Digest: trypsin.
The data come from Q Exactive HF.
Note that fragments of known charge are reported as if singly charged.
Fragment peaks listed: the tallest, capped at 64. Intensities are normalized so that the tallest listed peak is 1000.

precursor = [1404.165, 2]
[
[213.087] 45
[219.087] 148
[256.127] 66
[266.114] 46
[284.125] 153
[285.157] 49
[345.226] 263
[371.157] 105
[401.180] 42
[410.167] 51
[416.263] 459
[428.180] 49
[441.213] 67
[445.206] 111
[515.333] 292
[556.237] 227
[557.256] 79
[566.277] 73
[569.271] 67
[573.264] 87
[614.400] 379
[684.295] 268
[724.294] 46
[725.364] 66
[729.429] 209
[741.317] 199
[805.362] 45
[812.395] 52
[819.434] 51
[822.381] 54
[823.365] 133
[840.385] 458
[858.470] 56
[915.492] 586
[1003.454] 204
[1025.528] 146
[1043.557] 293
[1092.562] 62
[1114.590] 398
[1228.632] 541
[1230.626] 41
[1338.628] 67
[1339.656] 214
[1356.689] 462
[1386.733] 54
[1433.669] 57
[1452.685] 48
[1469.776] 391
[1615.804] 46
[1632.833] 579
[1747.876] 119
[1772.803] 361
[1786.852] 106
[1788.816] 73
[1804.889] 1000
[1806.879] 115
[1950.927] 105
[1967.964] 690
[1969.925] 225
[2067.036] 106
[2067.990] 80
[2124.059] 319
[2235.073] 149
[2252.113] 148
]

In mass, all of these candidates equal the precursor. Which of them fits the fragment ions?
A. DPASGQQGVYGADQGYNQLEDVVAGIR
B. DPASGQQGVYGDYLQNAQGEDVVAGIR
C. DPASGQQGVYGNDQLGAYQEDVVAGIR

B, i.e. DPASGQQGVYGDYLQNAQGEDVVAGIR.

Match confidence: very high, 99%
Annotated peaks: {"213.087": "b2", "256.127": "a3", "266.114": "b3-H2O", "284.125": "b3", "285.157": "QGV internal", "345.226": "y3", "371.157": "b4", "401.180": "SGQQ internal", "410.167": "b5-H2O", "416.263": "y4", "428.180": "b5", "441.213": "PASGQ internal", "515.333": "y5", "556.237": "b6", "569.271": "PASGQQ internal", "614.400": "y6", "684.295": "b7", "724.294": "b8-NH3", "729.429": "y7", "741.317": "b8", "812.395": "a9", "822.381": "b9-H2O", "823.365": "b9-NH3", "840.385": "b9", "858.470": "y8", "915.492": "y9", "1003.454": "b10", "1025.528": "y10-H2O", "1043.557": "y10", "1114.590": "y11", "1228.632": "y12", "1339.656": "y13-NH3", "1356.689": "y13", "1469.776": "y14", "1615.804": "y15-NH3", "1632.833": "y15", "1747.876": "y16", "1804.889": "y17", "1950.927": "y18-NH3", "1967.964": "y18", "2067.036": "y19", "2124.059": "y20", "2235.073": "y21-NH3", "2252.113": "y21"}